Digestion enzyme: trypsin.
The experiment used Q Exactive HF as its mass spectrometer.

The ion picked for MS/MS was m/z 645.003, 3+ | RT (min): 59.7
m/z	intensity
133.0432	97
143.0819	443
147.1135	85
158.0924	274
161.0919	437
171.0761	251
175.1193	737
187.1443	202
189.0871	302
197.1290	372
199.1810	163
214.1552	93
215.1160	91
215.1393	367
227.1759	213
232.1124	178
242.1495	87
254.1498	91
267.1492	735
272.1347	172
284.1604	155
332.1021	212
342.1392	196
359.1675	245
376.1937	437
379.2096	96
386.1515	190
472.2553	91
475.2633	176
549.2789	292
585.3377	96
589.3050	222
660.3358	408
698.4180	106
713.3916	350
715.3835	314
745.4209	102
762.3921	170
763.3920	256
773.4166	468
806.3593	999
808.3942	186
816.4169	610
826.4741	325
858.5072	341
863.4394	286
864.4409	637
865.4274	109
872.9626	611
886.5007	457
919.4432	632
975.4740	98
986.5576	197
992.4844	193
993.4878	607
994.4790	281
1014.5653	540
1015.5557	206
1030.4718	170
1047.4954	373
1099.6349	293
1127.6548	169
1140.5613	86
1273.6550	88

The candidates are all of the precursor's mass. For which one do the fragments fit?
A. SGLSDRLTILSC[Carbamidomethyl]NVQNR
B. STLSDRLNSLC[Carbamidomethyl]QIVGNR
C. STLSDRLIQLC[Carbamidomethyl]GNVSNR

C fits best. Count the b and y ions that match: 2 for A, 8 for B and 17 for C.

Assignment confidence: confident, 99%
Assignments:
* 175.1193 = y1
* 376.1937 = y3
* 475.2633 = y4
* 589.3050 = y5
* 806.3593 = y7
* 919.4432 = y8
* 1047.4954 = y9
* 1273.6550 = y11
* 715.3835 = y12++
* 816.4169 = y14++
* 872.9626 = y15++
* 189.0871 = b2
* 660.3358 = b6
* 773.4166 = b7
* 886.5007 = b8
* 1014.5653 = b9
* 1127.6548 = b10
* 158.0924 = y1-NH3
* 272.1347 = y2-NH3
* 359.1675 = y3-NH3
* 1030.4718 = y9-NH3
* 864.4409 = y15-NH3++
* 171.0761 = b2-H2O
* 284.1604 = b3-H2O
* 161.0919 = a2
* 745.4209 = a7
* 858.5072 = a8
* 187.1443 = TL-CO internal
* 197.1290 = TL-H2O internal
* 199.1810 = LI-CO internal
* 214.1552 = IQ-CO internal
* 215.1393 = TL internal
* 227.1759 = LI internal
* 242.1495 = IQ internal
* 332.1021 = C[Carbamidomethyl]GN internal
* 472.2553 = LSDR internal
* 133.0432 = imm(C(cam))